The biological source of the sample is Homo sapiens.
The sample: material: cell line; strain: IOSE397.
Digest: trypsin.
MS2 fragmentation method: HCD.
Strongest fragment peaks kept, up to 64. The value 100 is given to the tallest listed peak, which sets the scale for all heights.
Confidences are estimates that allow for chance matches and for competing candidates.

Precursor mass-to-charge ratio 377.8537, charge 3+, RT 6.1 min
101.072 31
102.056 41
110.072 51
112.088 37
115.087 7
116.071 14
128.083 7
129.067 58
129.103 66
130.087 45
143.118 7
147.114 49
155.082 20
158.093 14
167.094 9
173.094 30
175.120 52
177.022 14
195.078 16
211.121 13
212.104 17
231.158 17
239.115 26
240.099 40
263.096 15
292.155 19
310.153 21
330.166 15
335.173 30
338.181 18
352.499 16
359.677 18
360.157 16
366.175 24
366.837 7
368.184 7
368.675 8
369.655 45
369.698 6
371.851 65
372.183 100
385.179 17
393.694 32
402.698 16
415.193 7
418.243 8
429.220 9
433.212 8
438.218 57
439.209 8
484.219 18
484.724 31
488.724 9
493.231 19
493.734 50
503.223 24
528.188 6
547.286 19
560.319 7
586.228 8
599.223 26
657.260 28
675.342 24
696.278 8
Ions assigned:
147.11 y(1)
418.24 y(3)
547.29 y(4)
675.34 y(5)
402.70 y(6)++
438.22 y(7)++
129.10 y(1)-H2O
130.09 y(1)-NH3
393.69 y(6)-H2O++
493.73 y(8)-NH3++
239.12 b(2)-H2O
240.10 b(2)-NH3
310.15 b(3)-H2O
484.22 b(8)-H2O++
101.07 a(1)
371.85 precursor-H2O+++
102.06 imm(E)
112.09 imm(R-NH3)
Proposed peptide: QQAEQERDK [99%]
PTMs: none | Elemental formula: C44H74N16O19 | Precursor mass error: +6.8 ppm | Matched intensity: 42% | Cleavages seen: 6 of 8 | Source protein: Outer kinetochore KNL1 complex subunit ZWINT (ZWINT, O95229) | Protein positions: 197-205 | Residues whose order the peaks leave open: R7-D8